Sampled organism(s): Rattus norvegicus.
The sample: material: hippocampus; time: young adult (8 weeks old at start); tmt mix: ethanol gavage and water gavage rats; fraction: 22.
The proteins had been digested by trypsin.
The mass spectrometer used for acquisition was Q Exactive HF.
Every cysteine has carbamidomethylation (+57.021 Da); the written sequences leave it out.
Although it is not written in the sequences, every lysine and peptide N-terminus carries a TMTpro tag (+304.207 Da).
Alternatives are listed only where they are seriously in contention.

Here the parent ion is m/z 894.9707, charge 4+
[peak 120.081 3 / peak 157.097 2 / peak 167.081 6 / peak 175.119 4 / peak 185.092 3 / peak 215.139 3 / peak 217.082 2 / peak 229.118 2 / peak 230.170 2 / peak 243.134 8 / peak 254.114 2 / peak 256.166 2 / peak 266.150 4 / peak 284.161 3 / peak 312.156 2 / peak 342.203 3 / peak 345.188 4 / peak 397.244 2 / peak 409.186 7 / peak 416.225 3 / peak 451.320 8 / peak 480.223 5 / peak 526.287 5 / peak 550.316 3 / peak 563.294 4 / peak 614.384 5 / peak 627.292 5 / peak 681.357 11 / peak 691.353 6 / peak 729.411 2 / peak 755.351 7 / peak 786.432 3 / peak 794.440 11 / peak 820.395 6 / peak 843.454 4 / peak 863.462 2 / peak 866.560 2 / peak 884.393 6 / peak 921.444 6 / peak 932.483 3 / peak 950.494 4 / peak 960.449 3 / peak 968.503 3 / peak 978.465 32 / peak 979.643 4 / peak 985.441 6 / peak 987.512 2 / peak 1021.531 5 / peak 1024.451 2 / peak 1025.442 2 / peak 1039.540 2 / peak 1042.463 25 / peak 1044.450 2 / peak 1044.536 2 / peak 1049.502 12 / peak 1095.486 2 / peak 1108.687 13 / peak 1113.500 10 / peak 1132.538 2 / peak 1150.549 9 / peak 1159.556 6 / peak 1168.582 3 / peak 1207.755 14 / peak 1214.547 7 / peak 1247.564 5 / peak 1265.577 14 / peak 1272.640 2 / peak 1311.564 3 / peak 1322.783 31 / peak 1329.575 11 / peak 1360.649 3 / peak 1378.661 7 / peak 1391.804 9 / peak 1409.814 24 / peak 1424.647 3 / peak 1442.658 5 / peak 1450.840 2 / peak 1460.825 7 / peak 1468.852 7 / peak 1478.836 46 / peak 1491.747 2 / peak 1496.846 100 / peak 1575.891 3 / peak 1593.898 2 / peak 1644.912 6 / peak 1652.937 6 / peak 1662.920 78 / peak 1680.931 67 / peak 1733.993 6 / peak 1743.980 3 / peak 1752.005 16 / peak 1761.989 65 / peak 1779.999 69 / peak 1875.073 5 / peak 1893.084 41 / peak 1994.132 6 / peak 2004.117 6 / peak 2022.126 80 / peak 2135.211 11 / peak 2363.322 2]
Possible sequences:
  KEIEVDSSPSVLEILDTAGTEQFASM[Oxidation]R - confident
PTMs: oxidation on M26; Elemental formula: C142[13C]14H256N34[15N]4O54S; Calculated mass: 3575.8526 Da; Share of listed intensity explained: 88%; Neutral mass: 3575.854 Da; Order not fixed by the main ion series: K1-E2, S25-M26
Peak assignments: 175.119 y1+, 409.186 y3+, 480.223 y4+, 627.292 y5+, 755.351 y6+, 884.393 y7+, 985.441 y8+, 1042.463 y9+, 1113.500 y10+, 1214.547 y11+, 1329.575 y12+, 1442.658 y13+, 866.560 b2+, 979.643 b3+, 1108.687 b4+, 1207.755 b5+, 1322.783 b6+, 1409.814 b7+, 1496.846 b8+, 1593.898 b9+, 1680.931 b10+, 1779.999 b11+, 1893.084 b12+, 2022.126 b13+, 2135.211 b14+, 2363.322 b16+, 345.188 y3-CH4SO+, 416.225 y4-CH4SO+, 563.294 y5-CH4SO+, 691.353 y6-CH4SO+, 820.395 y7-CH4SO+, 921.444 y8-CH4SO+, 978.465 y9-CH4SO+, 1024.451 y9-H2O+, 1025.442 y9-NH3+, 1049.502 y10-CH4SO+, 1095.486 y10-H2O+, 1150.549 y11-CH4SO+, 1265.577 y12-CH4SO+, 1311.564 y12-H2O+, 1378.661 y13-CH4SO+, 1424.647 y13-H2O+, 1491.747 y14-CH4SO+, 1391.804 b7-H2O+, 1478.836 b8-H2O+, 1575.891 b9-H2O+, 1662.920 b10-H2O+, 1761.989 b11-H2O+, 1875.073 b12-H2O+, 2004.117 b13-H2O+, 1468.852 a8+, 1652.937 a10+, 1752.005 a11+, 1994.132 a13+, 157.097 int. SP-CO, 167.081 int. SP-H2O, 185.092 int. SP, 215.139 int. EI-CO, 217.082 int. DT, 229.118 int. EV, 243.134 int. EI, 266.150 int. PSV-H2O, 284.161 int. PSV, 342.203 int. IEV, 397.244 int. PSVL, 526.287 int. PSVLE, 120.081 immonium F